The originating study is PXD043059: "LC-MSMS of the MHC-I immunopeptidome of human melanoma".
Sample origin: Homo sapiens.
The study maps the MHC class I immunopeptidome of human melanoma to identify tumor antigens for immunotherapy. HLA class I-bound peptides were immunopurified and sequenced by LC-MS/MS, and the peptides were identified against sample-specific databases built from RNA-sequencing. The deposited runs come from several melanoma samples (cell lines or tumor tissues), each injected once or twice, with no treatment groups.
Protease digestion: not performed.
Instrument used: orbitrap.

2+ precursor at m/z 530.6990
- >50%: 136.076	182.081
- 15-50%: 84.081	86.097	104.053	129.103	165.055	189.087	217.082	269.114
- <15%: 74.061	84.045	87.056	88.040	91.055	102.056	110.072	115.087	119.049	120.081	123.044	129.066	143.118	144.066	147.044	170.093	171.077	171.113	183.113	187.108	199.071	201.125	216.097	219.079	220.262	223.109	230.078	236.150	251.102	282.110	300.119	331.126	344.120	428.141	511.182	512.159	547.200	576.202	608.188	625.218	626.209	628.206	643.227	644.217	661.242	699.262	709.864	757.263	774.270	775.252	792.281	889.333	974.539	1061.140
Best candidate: DTTNDNMSY
How sure: 0.99
Chemical formula: C41H61N11O20S | Calculated monoisotopic mass: 1059.3815 Da | Precursor error: +1.8 ppm | Intensity explained: 58% | Backbone bonds with an ion: 5 of 8 | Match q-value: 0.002 | Observed mass: 1059.383 Da
Labelled peaks:
y1	182.08
y2	269.11
b2	217.08
b5	547.20
b6	661.24
b7	792.28
y2-H2O	251.10
b2-H2O	199.07
b3-H2O	300.12
b6-H2O	643.23
b6-NH3	644.22
b7-H2O	774.27
b7-NH3	775.25
a1	88.04
a2	189.09
int(TN)	216.10
int(MS)	219.08
int(ND)	230.08
int(TND)	331.13
int(NDN)	344.12
Imm-T	74.06
Imm-N	87.06
Imm-M	104.05
Imm-Y	136.08